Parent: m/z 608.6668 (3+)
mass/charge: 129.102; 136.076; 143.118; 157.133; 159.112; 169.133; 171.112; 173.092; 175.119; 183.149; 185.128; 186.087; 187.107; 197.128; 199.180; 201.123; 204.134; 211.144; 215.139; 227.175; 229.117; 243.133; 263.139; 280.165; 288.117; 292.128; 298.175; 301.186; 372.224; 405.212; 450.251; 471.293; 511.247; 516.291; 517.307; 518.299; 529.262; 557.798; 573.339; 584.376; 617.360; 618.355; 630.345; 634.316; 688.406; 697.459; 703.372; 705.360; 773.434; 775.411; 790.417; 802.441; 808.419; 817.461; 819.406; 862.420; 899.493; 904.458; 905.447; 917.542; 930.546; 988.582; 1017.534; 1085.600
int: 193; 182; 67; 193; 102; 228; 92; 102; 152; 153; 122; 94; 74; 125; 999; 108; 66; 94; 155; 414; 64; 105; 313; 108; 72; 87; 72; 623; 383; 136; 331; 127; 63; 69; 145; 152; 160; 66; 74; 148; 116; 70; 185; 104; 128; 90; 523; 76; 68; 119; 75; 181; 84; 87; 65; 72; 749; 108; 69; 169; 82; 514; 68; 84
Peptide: IADTGAPISVPVGEATLGR
Certainty: strong
Mods: none | Calculated monoisotopic mass: 1822.9789 Da | Precursor error: -0.2 ppm | Matched intensity: 28% | Bonds covered: 8 of 18 | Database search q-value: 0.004 | Neutral mass: 1822.979 Da | Cleavage: one end was not made by the enzyme | Stretches of unproven order: I1-A2, D3-A6, P7-I8, S9-V10, G13-E14, A15-G18
Fragment ions:
y1	175.12
y5	517.31
y7	703.37
y8	802.44
y9	899.49
y9++	450.25
y11	1085.60
b2	185.13
b6	529.26
b6-H2O	511.25
b9-H2O	808.42
a2	157.13
int(PIS-H2O)	280.17
int(ADT)	288.12
int(PIS)	298.18

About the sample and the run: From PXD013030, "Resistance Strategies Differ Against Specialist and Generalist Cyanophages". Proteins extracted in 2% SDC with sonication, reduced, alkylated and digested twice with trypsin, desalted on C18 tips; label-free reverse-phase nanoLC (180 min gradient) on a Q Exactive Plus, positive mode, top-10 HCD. The proteins were cleaved with trypsin. Fragmented using HCD.